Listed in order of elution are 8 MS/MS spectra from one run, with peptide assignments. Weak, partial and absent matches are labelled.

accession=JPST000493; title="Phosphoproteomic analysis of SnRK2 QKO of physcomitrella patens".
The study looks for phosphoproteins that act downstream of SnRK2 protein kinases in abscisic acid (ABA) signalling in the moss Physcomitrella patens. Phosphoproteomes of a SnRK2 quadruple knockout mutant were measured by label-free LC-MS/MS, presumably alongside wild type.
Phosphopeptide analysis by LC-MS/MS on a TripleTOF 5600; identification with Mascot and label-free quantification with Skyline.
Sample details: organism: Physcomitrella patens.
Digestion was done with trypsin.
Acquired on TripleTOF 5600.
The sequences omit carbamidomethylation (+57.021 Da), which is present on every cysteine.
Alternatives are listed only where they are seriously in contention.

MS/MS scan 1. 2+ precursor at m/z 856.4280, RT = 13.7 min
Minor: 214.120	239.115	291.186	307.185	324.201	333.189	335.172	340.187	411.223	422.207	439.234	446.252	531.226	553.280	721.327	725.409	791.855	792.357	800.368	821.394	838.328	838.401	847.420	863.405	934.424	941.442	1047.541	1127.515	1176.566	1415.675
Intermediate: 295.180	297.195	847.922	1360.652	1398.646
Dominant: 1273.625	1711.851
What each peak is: nothing assigned
Hits: unidentified

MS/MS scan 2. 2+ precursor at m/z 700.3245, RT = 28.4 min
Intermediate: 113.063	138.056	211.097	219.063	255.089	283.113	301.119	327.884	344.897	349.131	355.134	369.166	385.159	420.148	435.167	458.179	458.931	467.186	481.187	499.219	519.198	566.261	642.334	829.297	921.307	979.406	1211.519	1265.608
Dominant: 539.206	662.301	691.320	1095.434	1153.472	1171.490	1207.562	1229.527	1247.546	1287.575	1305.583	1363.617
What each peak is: nothing assigned
Hits: no peptide assigned

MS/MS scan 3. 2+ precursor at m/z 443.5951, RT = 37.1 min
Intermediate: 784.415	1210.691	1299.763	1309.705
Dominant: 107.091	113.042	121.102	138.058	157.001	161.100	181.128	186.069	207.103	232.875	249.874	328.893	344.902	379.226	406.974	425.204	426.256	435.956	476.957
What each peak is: nothing assigned
Hits: no confident match

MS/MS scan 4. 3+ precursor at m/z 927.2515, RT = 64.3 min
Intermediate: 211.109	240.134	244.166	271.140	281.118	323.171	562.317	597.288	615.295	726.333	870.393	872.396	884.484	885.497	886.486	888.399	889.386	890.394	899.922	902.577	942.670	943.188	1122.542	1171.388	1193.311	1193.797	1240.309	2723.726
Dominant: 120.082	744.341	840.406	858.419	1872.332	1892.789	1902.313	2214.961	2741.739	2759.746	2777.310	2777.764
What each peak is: nothing assigned
Hits: none found

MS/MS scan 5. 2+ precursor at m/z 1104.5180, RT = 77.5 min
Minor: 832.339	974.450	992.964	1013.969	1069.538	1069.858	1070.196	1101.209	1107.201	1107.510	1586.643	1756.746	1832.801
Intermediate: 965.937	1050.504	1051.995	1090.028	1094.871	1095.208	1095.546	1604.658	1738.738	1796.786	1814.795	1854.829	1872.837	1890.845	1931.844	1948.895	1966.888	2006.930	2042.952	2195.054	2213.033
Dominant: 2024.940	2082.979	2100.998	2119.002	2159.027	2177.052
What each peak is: nothing assigned
Hits: unassigned

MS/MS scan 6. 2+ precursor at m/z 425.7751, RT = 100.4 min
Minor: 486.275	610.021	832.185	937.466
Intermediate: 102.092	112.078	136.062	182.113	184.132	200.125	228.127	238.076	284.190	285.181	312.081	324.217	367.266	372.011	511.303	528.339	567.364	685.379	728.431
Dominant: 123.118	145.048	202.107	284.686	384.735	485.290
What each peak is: nothing assigned
Hits: unassigned

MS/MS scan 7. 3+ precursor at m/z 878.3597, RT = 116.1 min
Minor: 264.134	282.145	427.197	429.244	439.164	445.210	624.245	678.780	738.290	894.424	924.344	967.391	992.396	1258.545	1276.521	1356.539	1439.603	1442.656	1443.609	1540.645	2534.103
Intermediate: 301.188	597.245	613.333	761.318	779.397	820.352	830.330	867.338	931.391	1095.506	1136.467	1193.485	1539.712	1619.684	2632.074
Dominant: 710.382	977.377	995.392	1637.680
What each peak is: nothing assigned
Hits: none found

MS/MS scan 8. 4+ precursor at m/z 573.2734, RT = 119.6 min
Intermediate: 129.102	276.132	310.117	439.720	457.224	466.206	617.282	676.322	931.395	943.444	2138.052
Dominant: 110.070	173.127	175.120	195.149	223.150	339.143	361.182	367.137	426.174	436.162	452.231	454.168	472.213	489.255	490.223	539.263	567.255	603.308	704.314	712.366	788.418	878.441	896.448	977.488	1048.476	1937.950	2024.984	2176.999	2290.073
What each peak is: nothing assigned
Hits: no reliable match